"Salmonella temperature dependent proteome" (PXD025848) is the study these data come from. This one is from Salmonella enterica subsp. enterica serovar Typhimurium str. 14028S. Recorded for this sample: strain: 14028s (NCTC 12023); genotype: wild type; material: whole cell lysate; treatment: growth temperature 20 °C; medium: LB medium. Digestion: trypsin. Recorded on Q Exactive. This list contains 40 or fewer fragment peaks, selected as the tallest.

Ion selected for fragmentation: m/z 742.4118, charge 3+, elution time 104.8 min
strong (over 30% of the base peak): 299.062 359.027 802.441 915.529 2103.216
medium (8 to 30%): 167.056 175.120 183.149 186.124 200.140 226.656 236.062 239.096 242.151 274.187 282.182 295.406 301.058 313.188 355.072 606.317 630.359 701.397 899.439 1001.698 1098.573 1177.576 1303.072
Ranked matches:
#1 LQALKDELGENVLTAQLDVR, probability 90%
Mods: none | Monoisotopic mass: 2224.2063 Da | Precursor error: +3.3 ppm | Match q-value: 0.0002 | Measured neutral mass: 2224.214 Da | Order taken from the database: L1-Q2, L4-N11, Q16-D18
Peak identities:
- y1, 175.120
- b2, 242.151
- y2, 274.187
- b3, 313.188
- b11^2, 606.317
- y5, 630.359
- y6, 701.397
- y7, 802.441
- y8, 915.529